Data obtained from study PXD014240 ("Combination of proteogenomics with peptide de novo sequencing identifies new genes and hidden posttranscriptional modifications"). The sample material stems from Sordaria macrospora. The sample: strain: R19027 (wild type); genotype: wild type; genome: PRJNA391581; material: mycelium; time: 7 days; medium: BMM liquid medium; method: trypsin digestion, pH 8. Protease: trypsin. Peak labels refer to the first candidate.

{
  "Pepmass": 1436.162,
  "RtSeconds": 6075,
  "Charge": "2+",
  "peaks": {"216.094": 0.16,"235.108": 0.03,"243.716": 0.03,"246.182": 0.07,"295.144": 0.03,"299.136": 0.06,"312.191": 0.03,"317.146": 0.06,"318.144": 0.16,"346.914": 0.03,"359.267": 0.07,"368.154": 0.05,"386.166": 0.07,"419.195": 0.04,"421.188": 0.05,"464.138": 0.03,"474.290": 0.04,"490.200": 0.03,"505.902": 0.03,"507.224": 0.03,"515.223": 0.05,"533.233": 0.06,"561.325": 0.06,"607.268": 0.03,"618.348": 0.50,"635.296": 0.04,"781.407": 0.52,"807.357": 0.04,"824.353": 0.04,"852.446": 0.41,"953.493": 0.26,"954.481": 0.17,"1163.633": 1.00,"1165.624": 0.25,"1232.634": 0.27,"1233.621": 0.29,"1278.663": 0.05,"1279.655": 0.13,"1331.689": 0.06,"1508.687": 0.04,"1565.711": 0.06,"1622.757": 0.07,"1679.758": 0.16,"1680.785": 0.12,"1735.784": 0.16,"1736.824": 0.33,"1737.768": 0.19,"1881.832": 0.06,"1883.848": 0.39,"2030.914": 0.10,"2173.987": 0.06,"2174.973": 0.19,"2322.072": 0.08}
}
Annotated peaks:
216.09  b2
235.11  internal-SF
246.18  y2
295.14  internal-FF
299.14  b3-H2O
312.19  internal-PLT
317.15  b3
359.27  y3
386.17  b4-H2O
474.29  y4
533.23  b5-H2O
561.33  y5
618.35  y6
781.41  y7
824.35  b8-H2O
852.45  y8
953.49  y9
1163.63  y11
1278.66  y12
1735.78  y18
2173.99  y22
Possible peptides: {"SQTSFFGSFFGGGGNDDPLTAYGSDLVK": "99%"}
PTMs: none
Intensity explained: 51%
Bond coverage: 14 of 27
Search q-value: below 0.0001
From protein: Linoleate diol synthase (SMACR_09193, A0A8S9A3N1)
Position in protein: 885-912
Species: Sordaria macrospora
Order not shown by the fragments: S1-Q2, S4-F6, G7-F10, G11-D16, P18-L19, V27-K28